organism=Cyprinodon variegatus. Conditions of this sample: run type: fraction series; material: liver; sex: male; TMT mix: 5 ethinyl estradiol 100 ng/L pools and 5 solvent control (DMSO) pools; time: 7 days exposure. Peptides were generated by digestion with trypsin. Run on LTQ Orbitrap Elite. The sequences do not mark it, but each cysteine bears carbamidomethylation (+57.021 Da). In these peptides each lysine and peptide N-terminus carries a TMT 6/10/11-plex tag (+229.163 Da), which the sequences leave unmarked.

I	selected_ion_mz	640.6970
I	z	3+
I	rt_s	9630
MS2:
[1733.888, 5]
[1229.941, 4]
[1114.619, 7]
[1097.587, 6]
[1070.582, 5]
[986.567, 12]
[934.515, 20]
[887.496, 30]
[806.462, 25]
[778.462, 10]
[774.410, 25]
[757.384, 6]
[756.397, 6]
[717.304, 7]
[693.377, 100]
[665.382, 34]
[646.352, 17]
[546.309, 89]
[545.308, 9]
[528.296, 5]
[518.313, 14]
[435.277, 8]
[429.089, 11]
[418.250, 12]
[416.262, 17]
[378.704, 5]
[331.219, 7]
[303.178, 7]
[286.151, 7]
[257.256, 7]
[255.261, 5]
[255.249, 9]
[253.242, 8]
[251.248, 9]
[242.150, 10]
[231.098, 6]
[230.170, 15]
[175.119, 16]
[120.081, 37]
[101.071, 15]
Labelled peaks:
175.119 y1 +R
303.178 y2 +Q
416.262 y3 +L
545.308 y4 +E
646.352 y5 +T
774.410 y6 +Q
887.496 y7 +I
986.567 y8 +V
1114.619 y9 +Q
331.219 b1 +T
418.250 b2 +S
546.309 b3 +Q
693.377 b4 +F
806.462 b5 +I
934.515 b6 +Q
286.151 y2-NH3
756.397 y6-H2O
757.384 y6-NH3
378.704 y6-H2O++
1097.587 y9-NH3
528.296 b3-H2O
518.313 a3
665.382 a4
778.462 a5
231.098 internal TE
242.150 internal IQ
101.071 Q immonium
120.081 F immonium
230.170 tag ion
Best hit: TSQFIQVIQTELQR (confidence 99%)
PTMs: only the fixed ones | Precursor error: +0.7 ppm | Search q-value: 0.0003 | Residues the ladder does not order: none